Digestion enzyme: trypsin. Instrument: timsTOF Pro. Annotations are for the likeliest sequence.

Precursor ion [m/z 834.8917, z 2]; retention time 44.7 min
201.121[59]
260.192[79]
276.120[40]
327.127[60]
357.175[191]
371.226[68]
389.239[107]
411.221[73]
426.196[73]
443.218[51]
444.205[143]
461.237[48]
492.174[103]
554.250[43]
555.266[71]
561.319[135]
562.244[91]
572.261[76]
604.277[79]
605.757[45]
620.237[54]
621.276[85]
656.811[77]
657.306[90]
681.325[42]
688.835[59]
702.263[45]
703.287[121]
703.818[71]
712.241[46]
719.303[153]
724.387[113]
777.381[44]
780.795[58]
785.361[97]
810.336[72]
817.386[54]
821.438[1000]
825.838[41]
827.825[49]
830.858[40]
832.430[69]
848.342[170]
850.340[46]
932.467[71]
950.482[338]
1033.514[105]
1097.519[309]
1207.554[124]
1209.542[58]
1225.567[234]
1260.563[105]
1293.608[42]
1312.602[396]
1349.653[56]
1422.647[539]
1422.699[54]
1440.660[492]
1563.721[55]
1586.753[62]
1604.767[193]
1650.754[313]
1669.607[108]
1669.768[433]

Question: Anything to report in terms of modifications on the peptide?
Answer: Yes. To report: oxidation on M6.

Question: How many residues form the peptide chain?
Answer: The peptide is 14 residues long.

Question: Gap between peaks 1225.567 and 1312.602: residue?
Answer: The gap comes to 87.035. The residue that fits is serine (S), residue mass 87.032.

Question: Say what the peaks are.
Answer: {"y_2+ +IK": 260.192, "y_3+ +E": 389.239, "y_5+ +TA": 561.319, "y_6+ +Y": 724.387, "y_7+ +P": 821.438, "y_7++": 411.221, "y_8+ +E": 950.482, "y_9+ +M[Oxidation]": 1097.519, "y_10+ +Q": 1225.567, "y_11+ +S": 1312.602, "y_11++": 656.811, "y_12+ +Q": 1440.660, "y_13++ +L": 777.381, "b_3+ +DLQ": 357.175, "b_4+ +S": 444.205, "b_5+ +Q": 572.261, "b_6+ +M[Oxidation]": 719.303, "b_7+ +E": 848.342, "y_3-H2O+": 371.226, "y_8-H2O+": 932.467, "y_9-CH4SO+": 1033.514, "y_10-H2O+": 1207.554, "y_10-H2O++": 604.277, "y_12-H2O+": 1422.647, "b_4-H2O+": 426.196, "b_5-H2O+": 554.250, "b_6-NH3+": 702.263, "a_2+": 201.121, "SQM[Oxidation]E internal": 492.174, "PYTAE internal": 562.244}

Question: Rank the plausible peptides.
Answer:
#1 DLQSQM[Oxidation]EPYTAEIK (confident)

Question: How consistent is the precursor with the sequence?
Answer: Theoretical m/z = 834.8929, thus error = -1.4 ppm.

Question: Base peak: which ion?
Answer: The ion y_7+ gives the peak at m/z 821.438; it corresponds to the last 7 residues (PYTAEIK), charge 1+.